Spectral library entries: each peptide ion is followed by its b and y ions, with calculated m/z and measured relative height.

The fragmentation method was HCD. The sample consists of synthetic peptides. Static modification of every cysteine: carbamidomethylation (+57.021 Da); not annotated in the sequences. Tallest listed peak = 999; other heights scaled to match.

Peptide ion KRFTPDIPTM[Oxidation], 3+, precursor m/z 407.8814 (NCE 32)
745.3992 → 999 = b6
166.0532 → 679 = y1
373.2032 → 350 = b6 2+
858.4832 → 230 = b7
429.7452 → 140 = b7 2+
267.1009 → 120 = y2
533.3195 → 110 = b4
364.1537 → 60 = y3
315.6897 → 50 = b5 2+
216.6395 → 40 = b3 2+
285.2033 → 30 = b2
478.2716 → 30 = b8 2+
630.3722 → 30 = b5
267.1634 → 20 = b4 2+
432.2718 → 20 = b3

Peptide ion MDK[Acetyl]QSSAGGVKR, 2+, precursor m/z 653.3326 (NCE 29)
761.4265 → 999 = y8
530.2989 → 799 = y10 2+
889.4850 → 559 = y9
417.1802 → 539 = b3
587.8124 → 390 = y11 2+
674.3944 → 350 = y7
516.3253 → 250 = y5
587.3624 → 250 = y6
175.1190 → 220 = y1
545.2388 → 140 = b4
1059.5906 → 80 = y10
303.2139 → 70 = y2
632.2708 → 60 = b5
459.3038 → 50 = y4
1174.6174 → 50 = y11
247.0747 → 30 = b2
402.2823 → 20 = y3
445.2462 → 20 = y9 2+

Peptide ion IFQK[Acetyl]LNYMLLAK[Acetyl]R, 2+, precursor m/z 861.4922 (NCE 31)
1050.5764 → 999 = y8
1163.6605 → 809 = y9
1333.7661 → 420 = y10
773.4702 → 380 = y6
936.5335 → 360 = y7
416.2616 → 290 = y3
642.4297 → 280 = y5
559.3239 → 260 = b4
529.3456 → 230 = y4
1461.8246 → 160 = y11
389.2183 → 140 = b3
175.1190 → 130 = y1
345.2245 → 120 = y2
261.1598 → 110 = b2
949.5142 → 30 = b7
731.4160 → 20 = y11 2+
1080.5547 → 10 = b8

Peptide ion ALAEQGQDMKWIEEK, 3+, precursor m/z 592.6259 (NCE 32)
796.3747 → 999 = y13 2+
185.1284 → 509 = b2
696.3348 → 270 = y11 2+
632.3055 → 230 = y10 2+
276.1554 → 210 = y2
760.8561 → 200 = y12 2+
704.3614 → 190 = y5
1263.6038 → 170 = y10
405.1980 → 140 = y3
1078.5238 → 130 = y8
147.1128 → 120 = y1
518.2820 → 120 = y4
963.4968 → 120 = y7
256.1656 → 100 = b3
832.4564 → 100 = y6
482.2520 → 70 = y7 2+
539.7655 → 30 = y8 2+
686.3399 → 30 = b12 2+
852.9167 → 20 = y14 2+
603.7948 → 10 = y9 2+
1206.5823 → 10 = y9

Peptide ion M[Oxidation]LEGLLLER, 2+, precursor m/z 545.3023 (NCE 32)
829.4778 → 999 = y7
700.4352 → 799 = y6
530.3297 → 300 = y4
261.1267 → 270 = b2
390.1693 → 180 = b3
417.2456 → 180 = y3
942.5618 → 170 = y8
175.1190 → 150 = y1
643.4138 → 90 = y5
304.1616 → 80 = y2
447.1908 → 30 = b4

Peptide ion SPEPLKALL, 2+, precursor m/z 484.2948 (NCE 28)
654.4549 → 999 = y6
185.0921 → 440 = b2
314.1347 → 370 = b3
440.7787 → 350 = y8 2+
132.1019 → 290 = y1
723.4036 → 200 = b7
836.4876 → 190 = b8
783.4974 → 160 = y7
444.3181 → 100 = y4
245.1860 → 90 = y2
327.7311 → 80 = y6 2+
418.7475 → 70 = b8 2+
362.2054 → 40 = b7 2+
557.4021 → 40 = y5
524.2715 → 30 = b5
411.1874 → 20 = b4
880.5502 → 20 = y8
316.2231 → 10 = y3

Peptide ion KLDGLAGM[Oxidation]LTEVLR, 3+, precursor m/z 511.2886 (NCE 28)
617.3617 → 999 = y5
516.3140 → 679 = y4
655.3774 → 609 = b7
730.4457 → 519 = y6
802.4128 → 470 = b8
401.7100 → 310 = b8 2+
387.2714 → 290 = y3
508.7759 → 230 = b10 2+
527.3188 → 150 = b5
309.1845 → 140 = y5 2+
598.3559 → 130 = b6
328.1923 → 120 = b7 2+
915.4968 → 120 = b9
288.2030 → 100 = y2
175.1190 → 90 = y1
365.7265 → 60 = y6 2+
299.6816 → 50 = b6 2+
439.2442 → 50 = y7 2+
357.2133 → 40 = b3
458.2520 → 30 = b9 2+
467.7549 → 30 = y8 2+
934.5026 → 30 = y8
242.1863 → 20 = b2
503.2735 → 20 = y9 2+
877.4811 → 20 = y7
414.2347 → 10 = b4
573.2972 → 10 = b11 2+
1016.5445 → 10 = b10
1145.5870 → 10 = b11

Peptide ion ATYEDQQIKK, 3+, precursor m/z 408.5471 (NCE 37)
275.2078 → 999 = y2
147.1128 → 791 = y1
759.4359 → 666 = y6
173.0921 → 638 = b2
888.4785 → 541 = y7
388.2918 → 416 = y3
644.4090 → 278 = y5
516.3504 → 166 = y4
444.7429 → 97 = y7 2+
526.2745 → 83 = y8 2+
380.2216 → 69 = y6 2+
322.7081 → 28 = y5 2+
580.2249 → 28 = b5

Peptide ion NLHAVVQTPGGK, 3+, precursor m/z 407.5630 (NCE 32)
358.2085 → 999 = y4
535.2987 → 619 = b5
436.2303 → 500 = b4
261.1557 → 370 = y3
365.1932 → 270 = b3
204.1343 → 230 = y2
459.2562 → 230 = y5
179.6079 → 220 = y4 2+
634.3671 → 210 = b6
147.1128 → 120 = y1
587.3148 → 50 = y6
228.1343 → 40 = b2
762.4257 → 40 = b7
268.1530 → 10 = b5 2+
686.3832 → 10 = y7

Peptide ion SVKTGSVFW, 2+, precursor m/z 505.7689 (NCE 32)
205.0972 → 999 = y1
473.2718 → 529 = b5
352.1656 → 460 = y2
659.3723 → 310 = b7
824.4301 → 290 = y7
806.4407 → 170 = b8
560.3038 → 90 = b6
187.1077 → 70 = b2
416.2504 → 40 = b4
315.2027 → 30 = b3

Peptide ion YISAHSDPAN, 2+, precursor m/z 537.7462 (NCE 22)
277.1547 → 999 = b2
798.3376 → 968 = y8
133.0608 → 937 = y1
942.4316 → 916 = b9
774.3417 → 572 = b7
471.7194 → 489 = b9 2+
301.1506 → 333 = y3
436.2009 → 333 = b8 2+
871.3945 → 73 = b8
572.2827 → 62 = b5
364.1867 → 52 = b3
204.0979 → 42 = y2
387.6745 → 42 = b7 2+
911.4218 → 42 = y9
640.2686 → 31 = y6
659.3148 → 31 = b6
711.3057 → 31 = y7
416.1776 → 21 = y4
503.2096 → 21 = y5
456.2145 → 10 = y9 2+

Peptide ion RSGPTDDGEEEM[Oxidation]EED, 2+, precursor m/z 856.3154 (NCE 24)
789.7966 → 999 = b14 2+
1173.4655 → 679 = b11
725.2754 → 649 = b13 2+
915.3802 → 440 = b9
1044.4229 → 430 = b10
1320.5009 → 360 = b12
660.7541 → 350 = b12 2+
539.1653 → 320 = y4
729.3162 → 310 = b7
392.1300 → 250 = y3
614.2892 → 250 = b6
1449.5435 → 190 = b13
587.2364 → 170 = b11 2+
244.1404 → 160 = b2
797.2505 → 160 = y6
263.0874 → 150 = y2
668.2079 → 130 = y5
301.1619 → 110 = b3
499.2623 → 110 = b5

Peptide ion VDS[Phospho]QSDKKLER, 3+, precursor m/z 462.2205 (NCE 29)
337.2214 → 999 = y5 2+
417.2456 → 609 = y3
643.2928 → 609 = y10 2+
545.3406 → 559 = y4
175.1190 → 529 = y1
215.1026 → 470 = b2
438.2509 → 310 = y7 2+
875.4945 → 240 = y7
502.2802 → 220 = y8 2+
673.4355 → 210 = y5
304.1616 → 200 = y2
273.1739 → 140 = y4 2+
788.4625 → 130 = y6

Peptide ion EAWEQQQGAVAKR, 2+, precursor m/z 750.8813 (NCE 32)
857.4952 → 999 = y8
985.5538 → 999 = y9
729.4366 → 919 = y7
601.3780 → 899 = y6
650.8415 → 749 = y11 2+
1114.5963 → 699 = y10
374.2510 → 579 = y3
175.1190 → 440 = y1
387.1663 → 320 = b3
473.3195 → 270 = y4
557.8018 → 260 = y10 2+
516.2089 → 220 = b4
303.2139 → 210 = y2
686.3600 → 190 = y12 2+
493.2805 → 170 = y9 2+
544.3566 → 170 = y5
644.2675 → 100 = b5
201.0870 → 90 = b2
772.3260 → 90 = b6
1300.6757 → 90 = y11
1028.4432 → 30 = b9
900.3846 → 20 = b7
1127.5116 → 20 = b10